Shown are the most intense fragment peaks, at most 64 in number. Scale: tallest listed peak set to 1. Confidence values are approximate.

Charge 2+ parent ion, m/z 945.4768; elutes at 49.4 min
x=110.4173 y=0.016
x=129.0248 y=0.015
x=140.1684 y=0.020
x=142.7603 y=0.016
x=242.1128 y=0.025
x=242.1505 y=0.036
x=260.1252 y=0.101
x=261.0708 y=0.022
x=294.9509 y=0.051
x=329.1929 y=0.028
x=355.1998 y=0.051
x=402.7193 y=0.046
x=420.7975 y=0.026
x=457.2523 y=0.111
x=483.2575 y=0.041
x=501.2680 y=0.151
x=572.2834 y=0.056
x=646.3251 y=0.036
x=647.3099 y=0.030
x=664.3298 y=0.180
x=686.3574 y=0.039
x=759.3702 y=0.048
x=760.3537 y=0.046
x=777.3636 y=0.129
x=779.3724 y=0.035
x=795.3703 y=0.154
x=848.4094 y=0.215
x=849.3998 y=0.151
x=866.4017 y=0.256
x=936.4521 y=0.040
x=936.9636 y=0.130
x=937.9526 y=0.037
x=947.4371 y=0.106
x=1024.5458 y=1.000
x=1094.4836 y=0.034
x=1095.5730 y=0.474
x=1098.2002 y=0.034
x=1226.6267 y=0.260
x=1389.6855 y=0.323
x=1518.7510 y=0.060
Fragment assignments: y3 (329.1929), y4 (457.2523), y5 (572.2834), y9 (1024.5458), y10 (1095.5730), y11 (1226.6267), y12 (1389.6855), y13^2+ (759.3702), b3 (260.1252), b5 (501.2680), b6 (664.3298), b7 (795.3703), b8 (866.4017), b3-H2O (242.1128), b4-H2O (355.1998), b5-H2O (483.2575), b6-H2O (646.3251), b6-NH3 (647.3099), b7-H2O (777.3636), b8-H2O (848.4094), p-NH3^2+ (936.9636), int LQ (242.1505)
Best match: TGTLQYMAPEIIDQGPR
Estimated confidence: 99%
Not ruled out: none in contention
Modified residues: none
Molecular formula: C82H132N22O27S
Theoretical neutral mass: 1888.9353 Da
Cleavages seen: 9 of 16
Order not fixed by the main ion series: T1-T3, P9-I12, G15-R17

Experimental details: Source organism: Homo sapiens. Fragmentation | HCD.